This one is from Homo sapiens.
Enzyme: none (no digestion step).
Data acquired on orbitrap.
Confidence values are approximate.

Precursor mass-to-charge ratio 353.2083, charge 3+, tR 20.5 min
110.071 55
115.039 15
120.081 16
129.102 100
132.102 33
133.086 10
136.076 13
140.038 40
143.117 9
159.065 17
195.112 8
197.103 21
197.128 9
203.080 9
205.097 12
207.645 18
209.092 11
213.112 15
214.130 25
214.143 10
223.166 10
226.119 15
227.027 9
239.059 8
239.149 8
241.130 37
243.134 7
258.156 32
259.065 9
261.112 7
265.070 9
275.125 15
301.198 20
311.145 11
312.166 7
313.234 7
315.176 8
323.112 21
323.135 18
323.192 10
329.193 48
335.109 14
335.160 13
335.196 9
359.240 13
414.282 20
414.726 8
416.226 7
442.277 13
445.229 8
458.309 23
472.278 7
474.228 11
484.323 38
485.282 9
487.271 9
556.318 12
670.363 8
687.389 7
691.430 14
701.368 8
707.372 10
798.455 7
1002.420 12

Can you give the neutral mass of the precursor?
1056.603 Da, where the mass equals 3 times (m/z − 1.00728).

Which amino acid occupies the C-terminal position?
Leucine or isoleucine (L/I).

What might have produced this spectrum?
TRAINNKQL, secure

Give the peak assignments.
132.102 y1 | 258.156 b2 | 329.193 b3 | 442.277 b4 | 556.318 b5 | 670.363 b6 | 798.455 b7 | 243.134 y2-NH3 | 241.130 b2-NH3 | 312.166 b3-NH3 | 301.198 a3 | 414.282 a4

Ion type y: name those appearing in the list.
y1.